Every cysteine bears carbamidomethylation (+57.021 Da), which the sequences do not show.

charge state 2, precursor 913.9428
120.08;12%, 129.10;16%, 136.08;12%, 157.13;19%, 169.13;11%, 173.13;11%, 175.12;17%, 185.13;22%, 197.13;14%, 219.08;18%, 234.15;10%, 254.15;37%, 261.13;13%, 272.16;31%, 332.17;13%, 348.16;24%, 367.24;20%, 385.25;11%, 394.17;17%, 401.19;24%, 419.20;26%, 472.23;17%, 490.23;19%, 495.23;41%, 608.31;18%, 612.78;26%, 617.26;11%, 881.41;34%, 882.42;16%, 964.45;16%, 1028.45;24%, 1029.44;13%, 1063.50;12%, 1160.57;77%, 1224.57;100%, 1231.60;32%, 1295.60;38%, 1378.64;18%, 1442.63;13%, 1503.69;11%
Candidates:
1. AISLM(+15.99)APVM(+15.99)GSEITCSK: 0.99
Explained intensity: 85%; Backbone bonds with an ion: 11 of 16; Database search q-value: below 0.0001; Protein match: Serine/threonine-protein phosphatase 2A 65 kDa regulatory subunit A alpha isoform (PP2AA1, Q38845); Order not shown by the fragments: A1-I2, P7-V8, G10-E12, S16-K17
What each peak is:
234.15,y(2)
394.17,y(3)
495.23,y(4)
608.31,y(5)
881.41,y(8)
1028.45,y(9)
1224.57,y(11)
612.78,y(11)++
1295.60,y(12)
1442.63,y(13)
185.13,b(2)
272.16,b(3)
385.25,b(4)
129.10,y(1)-H2O
964.45,y(9)-CH4SO
1160.57,y(11)-CH4SO
1231.60,y(12)-CH4SO
1378.64,y(13)-CH4SO
254.15,b(3)-H2O
367.24,b(4)-H2O
157.13,a(2)
169.13,int. PV-CO
197.13,int. PV
219.08,int. M(+15.99)A
261.13,int. LM(+15.99)
332.17,int. LM(+15.99)A
348.16,int. SLM(+15.99)
401.19,int. PVM(+15.99)G
419.20,int. SLM(+15.99)A
617.26,int. PVM(+15.99)GSE

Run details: Sample origin: Arabidopsis thaliana. Enzyme: trypsin. The data come from Q Exactive.